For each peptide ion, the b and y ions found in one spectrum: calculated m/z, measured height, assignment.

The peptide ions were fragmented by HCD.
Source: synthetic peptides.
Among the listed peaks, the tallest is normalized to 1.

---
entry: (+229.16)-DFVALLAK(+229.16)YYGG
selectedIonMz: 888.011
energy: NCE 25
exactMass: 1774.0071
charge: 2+
peak_list:
  - [345.197, 0.260, "b1"]
  - [459.187, 0.010, "y4"]
  - [492.266, 0.160, "b2"]
  - [591.334, 0.350, "b3"]
  - [658.921, 0.530, "b8^2+"]
  - [662.371, 0.210, "b4"]
  - [740.452, 0.710, "b9^2+"]
  - [775.455, 0.290, "b5"]
  - [816.445, 0.210, "y5"]
  - [821.984, 1.000, "b10^2+"]
  - [850.495, 0.310, "b11^2+"]
  - [959.576, 0.140, "b7"]
  - [1000.567, 0.220, "y7"]
  - [1113.651, 0.130, "y8"]
  - [1184.688, 0.220, "y9"]
  - [1283.756, 0.070, "y10"]
  - [1430.824, 0.080, "y11"]

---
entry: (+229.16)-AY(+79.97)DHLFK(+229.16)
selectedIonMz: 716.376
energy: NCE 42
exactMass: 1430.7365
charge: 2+
peak_list:
  - [301.207, 0.290, "b1"]
  - [376.276, 1.000, "y1"]
  - [398.665, 0.060, "b4^2+"]
  - [523.344, 0.560, "y2"]
  - [544.237, 0.140, "b2"]
  - [636.428, 0.280, "y3"]
  - [659.264, 0.620, "b3"]
  - [773.487, 0.270, "y4"]
  - [796.323, 0.310, "b4"]
  - [909.407, 0.110, "b5"]
  - [1056.475, 0.080, "b6"]

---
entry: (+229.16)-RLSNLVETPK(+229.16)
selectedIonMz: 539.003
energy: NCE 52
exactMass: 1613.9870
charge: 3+
peak_list:
  - [193.639, 0.160, "b1^2+"]
  - [237.168, 0.150, "y2^2+"]
  - [250.181, 0.040, "b2^2+"]
  - [293.697, 0.120, "b3^2+"]
  - [350.719, 0.750, "b4^2+"]
  - [376.276, 0.960, "y1"]
  - [386.271, 0.260, "b1"]
  - [407.261, 0.190, "b5^2+"]
  - [456.795, 0.070, "b6^2+"]
  - [473.328, 1.000, "y2"]
  - [499.355, 0.030, "b2"]
  - [515.311, 0.020, "y7^2+"]
  - [521.316, 0.040, "b7^2+"]
  - [574.376, 0.100, "y3"]
  - [586.387, 0.100, "b3"]
  - [700.430, 0.630, "b4"]
  - [703.419, 0.050, "y4"]
  - [813.514, 0.140, "b5"]

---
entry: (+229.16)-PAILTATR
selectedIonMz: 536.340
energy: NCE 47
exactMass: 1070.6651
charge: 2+
peak_list:
  - [175.119, 0.940, "y1"]
  - [276.167, 0.130, "y2"]
  - [327.223, 0.150, "b1"]
  - [347.204, 0.140, "y3"]
  - [398.260, 0.830, "b2"]
  - [448.251, 0.130, "y4"]
  - [511.344, 1.000, "b3"]
  - [561.336, 0.160, "y5"]
  - [624.428, 0.480, "b4"]
  - [674.420, 0.100, "y6"]
  - [725.476, 0.210, "b5"]
  - [745.457, 0.120, "y7"]
  - [796.513, 0.050, "b6"]

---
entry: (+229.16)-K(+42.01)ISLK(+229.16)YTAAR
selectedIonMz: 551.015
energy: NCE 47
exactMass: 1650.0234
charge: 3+
peak_list:
  - [175.119, 1.000, "y1"]
  - [246.156, 0.200, "y2"]
  - [300.700, 0.120, "b3^2+"]
  - [317.193, 0.120, "y3"]
  - [400.276, 0.950, "b1"]
  - [418.241, 0.180, "y4"]
  - [513.360, 0.360, "b2"]
  - [535.871, 0.580, "b5^2+"]
  - [569.843, 0.120, "y8^2+"]
  - [581.304, 0.210, "y5"]
  - [600.392, 0.440, "b3"]
  - [617.402, 0.270, "b6^2+"]
  - [626.385, 0.190, "y9^2+"]
  - [667.926, 0.130, "b7^2+"]
  - [713.476, 0.270, "b4"]
  - [938.562, 0.080, "y6"]
  - [1051.646, 0.070, "y7"]
  - [1138.678, 0.130, "y8"]
  - [1251.762, 0.090, "y9"]

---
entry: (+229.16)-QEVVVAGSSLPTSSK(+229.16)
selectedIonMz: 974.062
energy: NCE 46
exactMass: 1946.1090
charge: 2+
peak_list:
  - [358.229, 0.490, "b1"]
  - [376.276, 0.150, "y1"]
  - [463.308, 0.100, "y2"]
  - [487.271, 1.000, "b2"]
  - [550.340, 0.100, "y3"]
  - [586.340, 0.530, "b3"]
  - [651.387, 0.030, "y4"]
  - [685.408, 0.310, "b4"]
  - [748.440, 0.170, "y5"]
  - [784.477, 0.100, "b5"]
  - [855.514, 0.040, "b6"]
  - [861.524, 0.010, "y6"]
  - [912.535, 0.020, "b7"]
  - [999.567, 0.010, "b8"]